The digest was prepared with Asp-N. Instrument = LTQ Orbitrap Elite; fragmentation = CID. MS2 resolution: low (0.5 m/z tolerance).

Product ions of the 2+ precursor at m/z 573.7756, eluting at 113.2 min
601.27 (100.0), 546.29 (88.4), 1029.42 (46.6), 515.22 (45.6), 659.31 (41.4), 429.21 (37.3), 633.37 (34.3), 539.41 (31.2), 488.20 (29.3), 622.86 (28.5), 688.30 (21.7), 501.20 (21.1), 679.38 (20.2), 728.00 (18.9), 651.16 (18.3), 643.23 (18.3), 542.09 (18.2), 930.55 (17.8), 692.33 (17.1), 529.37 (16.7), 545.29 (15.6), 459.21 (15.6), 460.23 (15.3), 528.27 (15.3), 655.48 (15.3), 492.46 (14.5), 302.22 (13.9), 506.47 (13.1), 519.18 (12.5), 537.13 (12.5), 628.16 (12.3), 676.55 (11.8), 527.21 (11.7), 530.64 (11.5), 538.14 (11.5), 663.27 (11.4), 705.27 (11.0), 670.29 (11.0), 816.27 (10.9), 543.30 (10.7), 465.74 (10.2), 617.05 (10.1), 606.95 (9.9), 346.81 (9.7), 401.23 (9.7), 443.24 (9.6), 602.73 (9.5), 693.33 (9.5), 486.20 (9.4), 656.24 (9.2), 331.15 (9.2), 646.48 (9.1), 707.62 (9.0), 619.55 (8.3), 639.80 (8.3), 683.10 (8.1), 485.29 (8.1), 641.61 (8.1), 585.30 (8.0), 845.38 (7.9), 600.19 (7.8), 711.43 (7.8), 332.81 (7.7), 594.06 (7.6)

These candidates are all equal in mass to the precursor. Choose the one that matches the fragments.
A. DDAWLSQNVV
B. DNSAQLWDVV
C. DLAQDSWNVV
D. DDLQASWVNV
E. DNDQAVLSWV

DDAWLSQNVV, labeled A.

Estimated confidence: very high
Fragment assignments: 601.27 b_5+, 546.29 y_5+, 1029.42 b_9+, 659.31 y_6+, 488.20 b_4+, 688.30 b_6+, 459.21 y_4+, 528.27 y_5-H2O+, 302.22 b_3+, 670.29 b_6-H2O+, 816.27 b_7+, 331.15 y_3+, 845.38 y_7+